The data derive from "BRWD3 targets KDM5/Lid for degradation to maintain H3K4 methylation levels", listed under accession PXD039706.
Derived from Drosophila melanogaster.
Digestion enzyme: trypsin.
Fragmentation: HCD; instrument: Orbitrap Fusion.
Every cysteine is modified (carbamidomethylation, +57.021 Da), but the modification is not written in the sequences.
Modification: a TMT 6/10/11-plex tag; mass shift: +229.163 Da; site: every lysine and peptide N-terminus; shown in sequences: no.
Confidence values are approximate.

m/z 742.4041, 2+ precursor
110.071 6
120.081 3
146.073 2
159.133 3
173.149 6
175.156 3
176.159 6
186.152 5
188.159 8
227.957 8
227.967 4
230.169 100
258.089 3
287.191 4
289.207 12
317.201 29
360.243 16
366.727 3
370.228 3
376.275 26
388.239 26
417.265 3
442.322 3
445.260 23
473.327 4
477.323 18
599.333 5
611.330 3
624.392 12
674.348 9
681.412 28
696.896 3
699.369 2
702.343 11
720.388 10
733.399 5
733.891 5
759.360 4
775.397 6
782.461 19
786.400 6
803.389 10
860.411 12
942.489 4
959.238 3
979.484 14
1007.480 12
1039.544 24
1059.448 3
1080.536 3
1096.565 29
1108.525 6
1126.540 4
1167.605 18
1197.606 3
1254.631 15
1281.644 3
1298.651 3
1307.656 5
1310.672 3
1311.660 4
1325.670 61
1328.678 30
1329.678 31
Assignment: SAGPCTGFTK 99%
Formula: C59[13C]8H108N14[15N]2O19S
Calculated mass: 1482.7906 Da
Share of listed intensity explained: 65%
Bonds covered: 9 of 9
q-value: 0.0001
From protein: Papilin (Ppn, Q868Z9)
Location: 1676-1685
Taxon: Drosophila melanogaster
Ions assigned:
110.071 6 ?
120.081 3 Imm-F
146.073 2 ?
159.133 3 ?
173.149 6 ?
175.156 3 ?
176.159 6 ?
186.152 5 ?
188.159 8 ?
227.957 8 ?
227.967 4 ?
230.169 100 intact tag
258.089 3 internal PC
287.191 4 ?
289.207 12 a1
317.201 29 b1
360.243 16 a2
366.727 3 ?
370.228 3 b2-H2O
376.275 26 y1
388.239 26 b2
417.265 3 a3
442.322 3 ?
445.260 23 b3
473.327 4 ?
477.323 18 y2
599.333 5 ?
611.330 3 ?
624.392 12 y3
674.348 9 a5
681.412 28 y4
696.896 3 ?
699.369 2 ?
702.343 11 b5
720.388 10 ?
733.399 5 precursor-H2O²⁺
733.891 5 precursor-NH3²⁺
759.360 4 ?
775.397 6 a6
782.461 19 y5
786.400 6 ?
803.389 10 b6
860.411 12 b7
942.489 4 y6
959.238 3 ?
979.484 14 a8
1007.480 12 b8
1039.544 24 y7
1059.448 3 ?
1080.536 3 a9
1096.565 29 y8
1108.525 6 b9
1126.540 4 ?
1167.605 18 y9
1197.606 3 ?
1254.631 15 ?
1281.644 3 ?
1298.651 3 ?
1307.656 5 ?
1310.672 3 ?
1311.660 4 ?
1325.670 61 ?
1328.678 30 ?
1329.678 31 ?